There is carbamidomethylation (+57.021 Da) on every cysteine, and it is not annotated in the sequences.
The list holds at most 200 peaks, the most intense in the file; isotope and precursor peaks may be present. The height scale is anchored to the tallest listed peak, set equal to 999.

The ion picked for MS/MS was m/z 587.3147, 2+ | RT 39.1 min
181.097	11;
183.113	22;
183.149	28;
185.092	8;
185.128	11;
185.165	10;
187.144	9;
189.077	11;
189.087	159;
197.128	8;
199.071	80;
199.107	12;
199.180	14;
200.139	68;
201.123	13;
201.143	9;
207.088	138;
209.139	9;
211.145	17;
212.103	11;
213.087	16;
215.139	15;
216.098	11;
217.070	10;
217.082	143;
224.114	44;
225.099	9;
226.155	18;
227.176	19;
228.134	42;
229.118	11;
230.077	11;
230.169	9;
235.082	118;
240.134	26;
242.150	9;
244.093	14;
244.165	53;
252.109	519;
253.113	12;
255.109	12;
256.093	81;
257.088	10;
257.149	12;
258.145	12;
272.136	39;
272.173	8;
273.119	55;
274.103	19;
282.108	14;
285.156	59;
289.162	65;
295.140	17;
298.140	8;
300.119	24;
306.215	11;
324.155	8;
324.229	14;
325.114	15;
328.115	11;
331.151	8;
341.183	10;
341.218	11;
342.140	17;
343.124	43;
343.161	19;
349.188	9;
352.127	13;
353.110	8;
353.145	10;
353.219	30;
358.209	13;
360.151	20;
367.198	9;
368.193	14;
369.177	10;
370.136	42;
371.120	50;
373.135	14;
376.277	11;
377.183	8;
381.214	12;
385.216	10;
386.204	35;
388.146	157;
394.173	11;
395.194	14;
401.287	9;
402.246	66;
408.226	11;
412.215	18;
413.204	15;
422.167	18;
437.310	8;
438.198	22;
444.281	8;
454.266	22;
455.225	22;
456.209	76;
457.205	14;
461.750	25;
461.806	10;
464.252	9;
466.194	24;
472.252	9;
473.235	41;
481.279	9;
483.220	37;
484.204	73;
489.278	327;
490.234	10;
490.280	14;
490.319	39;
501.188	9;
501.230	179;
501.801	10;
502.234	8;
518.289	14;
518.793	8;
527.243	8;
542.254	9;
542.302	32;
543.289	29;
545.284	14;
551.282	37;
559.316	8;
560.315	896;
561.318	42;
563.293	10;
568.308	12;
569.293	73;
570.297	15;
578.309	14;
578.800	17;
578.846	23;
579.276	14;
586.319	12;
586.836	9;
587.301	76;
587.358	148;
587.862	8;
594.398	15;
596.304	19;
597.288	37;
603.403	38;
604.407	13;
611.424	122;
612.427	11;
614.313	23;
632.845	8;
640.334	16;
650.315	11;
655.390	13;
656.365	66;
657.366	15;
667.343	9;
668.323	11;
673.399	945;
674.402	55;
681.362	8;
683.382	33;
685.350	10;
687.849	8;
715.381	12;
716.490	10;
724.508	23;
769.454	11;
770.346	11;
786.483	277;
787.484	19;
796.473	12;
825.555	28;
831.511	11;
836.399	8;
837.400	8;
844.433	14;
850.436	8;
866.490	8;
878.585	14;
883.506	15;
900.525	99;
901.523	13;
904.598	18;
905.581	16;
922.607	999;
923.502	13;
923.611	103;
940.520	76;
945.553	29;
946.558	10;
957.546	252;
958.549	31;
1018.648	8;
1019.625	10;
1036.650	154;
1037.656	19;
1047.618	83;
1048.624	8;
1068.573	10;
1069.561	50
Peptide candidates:
1. DTGNLLASINR | confident, 99%
Precursor mass error: -0.1 ppm; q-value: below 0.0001; Organism: Chaetomium thermophilum; Neutral mass: 1172.615 Da; Order not shown by the fragments: D1-T2, N10-R11
Annotated peaks: 289.162 = y2 | 402.246 = y3 | 489.278 = y4 | 560.315 = y5 | 673.399 = y6 | 786.483 = y7 | 900.525 = y8 | 957.546 = y9 | 217.082 = b2 | 274.103 = b3 | 388.146 = b4 | 501.230 = b5 | 614.313 = b6 | 685.350 = b7 | 272.136 = y2-17 | 385.216 = y3-17 | 472.252 = y4-17 | 542.302 = y5-18 | 543.289 = y5-17 | 655.390 = y6-18 | 656.365 = y6-17 | 769.454 = y7-17 | 883.506 = y8-17 | 940.520 = y9-17 | 199.071 = b2-18 | 256.093 = b3-18 | 370.136 = b4-18 | 371.120 = b4-17 | 483.220 = b5-18 | 484.204 = b5-17 | 596.304 = b6-18 | 597.288 = b6-17 | 667.343 = b7-18 | 668.323 = b7-17 | 189.087 = a2 | 360.151 = a4 | 473.235 = a5 | 586.319 = a6 | 578.309 = p-18^2 | 578.800 = p-17^2 | 183.113 = SI-18 internal | 185.128 = LA internal | 199.180 = LL-28 internal | 200.139 = NL-28 internal | 201.123 = SI internal | 227.176 = LL internal | 228.134 = NL internal | 255.109 = TGN-18 internal | 273.119 = TGN internal | 285.156 = GNL internal | 341.218 = NLL internal | 386.204 = TGNL internal | 201.143 = NL-28 internal 13C | 490.280 = y4 13C | 502.234 = b5 13C | 561.318 = y5 13C | 657.366 = y6-17 13C | 674.402 = y6 13C | 787.484 = y7 13C | 901.523 = y8 13C | 958.549 = y9 13C
Likely co-fragmented peptide: HNPTIPILLR (2+, m/z 587.36): 252.109 = b2 | 401.287 = y3 | 563.293 = b5 | 611.424 = y5 | 724.508 = y6 | 825.555 = y7 | 922.607 = y8 | 1036.650 = y9

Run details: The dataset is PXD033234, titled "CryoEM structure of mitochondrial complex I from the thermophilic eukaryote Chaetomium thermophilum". Sample origin: Thermochaetoides thermophila. The sample: material: purified mitochondrial complex I. Protease for the digest: trypsin. Mass spectrometer: Orbitrap Fusion Lumos. Fragmentation method: HCD.